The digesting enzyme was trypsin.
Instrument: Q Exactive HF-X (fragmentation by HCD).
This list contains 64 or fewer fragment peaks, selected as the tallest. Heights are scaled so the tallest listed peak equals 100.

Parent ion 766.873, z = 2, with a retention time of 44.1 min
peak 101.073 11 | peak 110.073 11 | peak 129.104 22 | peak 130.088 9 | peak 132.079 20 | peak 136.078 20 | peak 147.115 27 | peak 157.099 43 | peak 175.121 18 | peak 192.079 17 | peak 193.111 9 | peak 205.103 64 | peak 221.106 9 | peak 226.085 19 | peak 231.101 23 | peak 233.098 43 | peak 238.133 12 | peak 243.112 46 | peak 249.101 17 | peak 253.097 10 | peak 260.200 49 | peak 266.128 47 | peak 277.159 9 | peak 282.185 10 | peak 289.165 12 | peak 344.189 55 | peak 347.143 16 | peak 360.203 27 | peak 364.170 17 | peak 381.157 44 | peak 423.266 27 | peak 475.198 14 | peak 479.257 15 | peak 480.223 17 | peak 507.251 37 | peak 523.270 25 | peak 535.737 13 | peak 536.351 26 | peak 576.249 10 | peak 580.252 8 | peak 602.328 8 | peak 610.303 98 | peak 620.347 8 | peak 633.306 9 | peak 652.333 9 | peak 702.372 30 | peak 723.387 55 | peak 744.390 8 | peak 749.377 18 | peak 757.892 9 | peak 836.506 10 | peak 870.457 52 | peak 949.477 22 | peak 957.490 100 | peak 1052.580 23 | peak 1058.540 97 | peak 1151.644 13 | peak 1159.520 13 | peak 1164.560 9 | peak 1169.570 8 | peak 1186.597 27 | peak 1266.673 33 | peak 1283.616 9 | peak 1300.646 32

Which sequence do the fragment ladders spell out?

The precursor m/z of 766.873 at charge 2+ translates to a neutral mass of 1531.731 Da.

y series, read from the C-terminus, starting from water plus a proton (19.018):
y1 175.121: +156.103 = R
y2 289.165: +114.044 = N
y3 360.203: +71.038 = A
y4 523.270: +163.067 = Y
y5 610.303: +87.033 = S
y6 723.387: +113.084 = L/I
y7 870.457: +147.070 = F
y8 957.490: +87.033 = S
y9 1058.540: +101.050 = T
y10 1186.597: +128.057 = Q
y11 1300.646: +114.049 = N
Beyond the last y ion, up to the whole peptide (MH+): 232.09 = a gap that could be M + T

The b ladder begins at 1.007 (a proton) and is read from the N-terminus:
b2 233.098: +232.091 = a gap that could be M + T
b3 347.143: +114.045 = N
b4 475.198: +128.055 = Q
b5 576.249: +101.051 = T

The steps fix {232.091}NQTSFLSYANR, where a mass stands for residues that they leave open. I and L are not distinguished.

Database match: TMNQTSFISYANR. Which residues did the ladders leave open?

Gap 232.091 -> TM (232.088)
The peptide's calculated mass is 1531.709 Da.

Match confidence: 99%
Peak assignments: 101.073 imm(Q); 136.078 imm(Y); 175.121 y1; 205.103 a2; 233.098 b2; 243.112 NQ internal; 289.165 y2; 347.143 b3; 360.203 y3; 475.198 b4; 523.270 y4; 576.249 b5; 610.303 y5; 723.387 y6; 870.457 y7; 957.490 y8; 1058.540 y9; 1169.570 y10-17; 1186.597 y10; 1283.616 y11-17; 1300.646 y11